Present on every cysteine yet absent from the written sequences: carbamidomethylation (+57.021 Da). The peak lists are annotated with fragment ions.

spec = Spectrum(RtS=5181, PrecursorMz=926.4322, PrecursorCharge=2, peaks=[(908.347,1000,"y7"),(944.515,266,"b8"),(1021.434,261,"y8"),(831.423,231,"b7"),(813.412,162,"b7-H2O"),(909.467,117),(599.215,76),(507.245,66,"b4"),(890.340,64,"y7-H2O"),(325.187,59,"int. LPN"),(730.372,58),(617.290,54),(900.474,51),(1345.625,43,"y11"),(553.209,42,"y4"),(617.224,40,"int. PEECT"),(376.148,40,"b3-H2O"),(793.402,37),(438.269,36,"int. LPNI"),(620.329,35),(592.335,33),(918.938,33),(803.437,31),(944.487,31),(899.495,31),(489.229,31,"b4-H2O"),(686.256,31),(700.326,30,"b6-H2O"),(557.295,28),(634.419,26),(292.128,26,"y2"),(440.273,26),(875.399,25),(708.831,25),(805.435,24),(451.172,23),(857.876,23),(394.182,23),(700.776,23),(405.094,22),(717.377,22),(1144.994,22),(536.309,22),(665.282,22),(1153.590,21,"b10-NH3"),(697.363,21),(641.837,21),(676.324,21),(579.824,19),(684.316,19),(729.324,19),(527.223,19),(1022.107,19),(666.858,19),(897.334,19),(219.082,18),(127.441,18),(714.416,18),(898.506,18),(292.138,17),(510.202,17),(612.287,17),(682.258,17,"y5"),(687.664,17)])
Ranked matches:
1) YETLPNIIPEECTCI 90%
Molecular formula: C80H126N18O28S2
Error: +3.7 ppm
Matched intensity: 65%
Stretches of unproven order: Y1-L4, P5-I7, P9-E10, C12-T13, C14-I15

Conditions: Peptides were produced with trypsin as the protease. Mass spectrometer: timsTOF Pro.